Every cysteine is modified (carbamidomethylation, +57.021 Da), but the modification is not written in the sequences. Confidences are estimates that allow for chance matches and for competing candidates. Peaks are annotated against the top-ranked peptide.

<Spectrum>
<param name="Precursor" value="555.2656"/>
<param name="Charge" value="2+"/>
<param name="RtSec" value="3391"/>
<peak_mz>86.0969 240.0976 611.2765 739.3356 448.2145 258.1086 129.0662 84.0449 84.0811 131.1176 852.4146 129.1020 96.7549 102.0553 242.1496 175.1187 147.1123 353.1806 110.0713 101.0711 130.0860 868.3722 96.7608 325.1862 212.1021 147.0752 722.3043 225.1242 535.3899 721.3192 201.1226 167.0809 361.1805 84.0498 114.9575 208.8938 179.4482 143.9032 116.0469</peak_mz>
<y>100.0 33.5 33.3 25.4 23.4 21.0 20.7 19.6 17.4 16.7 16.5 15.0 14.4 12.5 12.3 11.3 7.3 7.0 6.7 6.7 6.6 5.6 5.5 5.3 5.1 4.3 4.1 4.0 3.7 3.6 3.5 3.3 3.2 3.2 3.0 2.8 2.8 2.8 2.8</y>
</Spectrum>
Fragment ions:
  175.1187 y1 +R
  361.1805 y3 +GE
  448.2145 y4 +S
  611.2765 y5 +Y
  739.3356 y6 +Q
  852.4146 y7 +I
  258.1086 b2 +EQ
  721.3192 y6-H2O
  722.3043 y6-NH3
  240.0976 b2-H2O
  353.1806 b3-H2O
  102.0553 a1
  242.1496 QI internal
  84.0449 imm(E-H2O)
  86.0969 imm(L/I)
  101.0711 imm(Q)
Peptide: EQIQYSGER
Certainty: 99%
Lower-ranked matches: none
Mods: none
Molecular formula: C46H72N14O18
Monoisotopic mass: 1108.5149 Da
Error: +1.6 ppm
Explained intensity: 67%
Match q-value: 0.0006
Protein: Protein disulfide-isomerase (TRIADDRAFT_52862, B3RMN2)
Observed mass: 1108.517 Da
Order not shown by the fragments: E1-Q2, G7-E8

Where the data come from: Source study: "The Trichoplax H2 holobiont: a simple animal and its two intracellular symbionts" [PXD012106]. The sample was sourced from Trichoplax sp. H2. Sample details: material: whole animals. Protein digestion was performed with trypsin. Fragment spectra were generated by HCD and measured on Q Exactive.